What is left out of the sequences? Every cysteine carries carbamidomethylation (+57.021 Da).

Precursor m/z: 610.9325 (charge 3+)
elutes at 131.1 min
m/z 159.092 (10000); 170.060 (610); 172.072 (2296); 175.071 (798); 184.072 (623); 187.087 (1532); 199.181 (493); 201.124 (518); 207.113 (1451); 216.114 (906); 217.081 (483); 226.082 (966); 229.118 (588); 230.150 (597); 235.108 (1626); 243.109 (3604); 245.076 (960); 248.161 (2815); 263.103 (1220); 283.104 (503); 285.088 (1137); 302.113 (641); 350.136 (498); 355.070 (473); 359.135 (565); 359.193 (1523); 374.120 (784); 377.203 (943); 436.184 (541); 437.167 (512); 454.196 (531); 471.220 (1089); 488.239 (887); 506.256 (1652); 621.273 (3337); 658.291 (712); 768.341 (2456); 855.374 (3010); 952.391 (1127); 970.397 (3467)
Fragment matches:
y2: 248.161
y3: 377.203
y5: 621.273
y6: 768.341
y7: 855.374
y8: 970.397
b2: 172.072
b3: 243.109
b5: 471.220
y2-H2O: 230.150
y3-H2O: 359.193
y4-H2O: 488.239
y8-H2O: 952.391
b3-NH3: 226.082
b5-NH3: 454.196
internal-LD-CO: 201.124
internal-SF-CO: 207.113
internal-DE-CO: 217.081
internal-LD: 229.118
internal-SF: 235.108
internal-DE: 245.076
internal-DF: 263.103
internal-WD: 302.113
internal-DSF: 350.136
internal-GWD: 359.135
internal-DEE: 374.120
immonium W: 159.092
Suggested sequence: NGALDFGWDSFDEETK
Estimated confidence: near certain, 99%
PTMs: none; Bond coverage: 9 of 15; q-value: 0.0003

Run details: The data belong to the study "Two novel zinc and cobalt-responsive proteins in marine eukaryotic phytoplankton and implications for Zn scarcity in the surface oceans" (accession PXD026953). The protease here was trypsin. The experiment used Q Exactive as its mass spectrometer.